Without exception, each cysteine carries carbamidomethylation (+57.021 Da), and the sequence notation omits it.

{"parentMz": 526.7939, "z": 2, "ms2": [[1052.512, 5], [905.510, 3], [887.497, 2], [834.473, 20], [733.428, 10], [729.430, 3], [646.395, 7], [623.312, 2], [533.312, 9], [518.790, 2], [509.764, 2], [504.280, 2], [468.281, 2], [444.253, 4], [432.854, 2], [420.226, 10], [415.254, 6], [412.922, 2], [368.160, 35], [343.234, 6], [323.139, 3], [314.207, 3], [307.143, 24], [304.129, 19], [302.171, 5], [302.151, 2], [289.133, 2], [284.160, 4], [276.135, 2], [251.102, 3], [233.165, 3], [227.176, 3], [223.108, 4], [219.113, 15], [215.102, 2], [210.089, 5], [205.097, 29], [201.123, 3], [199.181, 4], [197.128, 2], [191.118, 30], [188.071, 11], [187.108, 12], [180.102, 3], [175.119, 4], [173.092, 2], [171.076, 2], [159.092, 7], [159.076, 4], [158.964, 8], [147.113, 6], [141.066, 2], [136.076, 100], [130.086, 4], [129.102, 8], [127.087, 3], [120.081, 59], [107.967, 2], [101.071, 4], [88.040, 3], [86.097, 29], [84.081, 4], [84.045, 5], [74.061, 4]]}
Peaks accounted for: 147.113 y1, 307.143 y2, 420.226 y3, 533.312 y4, 646.395 y5, 733.428 y6, 834.473 y7, 905.510 y8, 219.113 b2, 129.102 y1-H2O, 130.086 y1-NH3, 289.133 y2-H2O, 887.497 y8-H2O, 444.253 y8-H2O++, 302.151 b3-H2O, 191.118 a2, 284.160 int(TSL-H2O), 302.171 int(TSL), 314.207 int(SLL), 415.254 int(TSLL), 74.061 Imm-T, 84.081 Imm-K-NH3, 86.097 Imm-L/I, 120.081 Imm-F
Call: FATSLLICK (99%)
Mods: only the fixed ones | Formula: C48H81N11O13S | Backbone bonds with an ion: 8 of 8 | Neutral mass: 1051.573 Da

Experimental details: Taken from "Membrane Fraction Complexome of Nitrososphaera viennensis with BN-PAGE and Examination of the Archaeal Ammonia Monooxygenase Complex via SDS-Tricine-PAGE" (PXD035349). The sample was taken from Nitrososphaera viennensis EN76. Conditions of this sample: strain: EN76; material: membrane fraction; medium: freshwater medium with ammonium chloride and pyruvate; setting: continuous bioreactor culture; extract: n-dodecyl-beta-D-maltoside solubilised membrane proteins, gel bands. Enzyme used for proteolysis: trypsin. The instrument in this experiment was Q Exactive HF. Peaks come from MaxQuant's processed lists, in which most multiply charged fragments are given as 1+.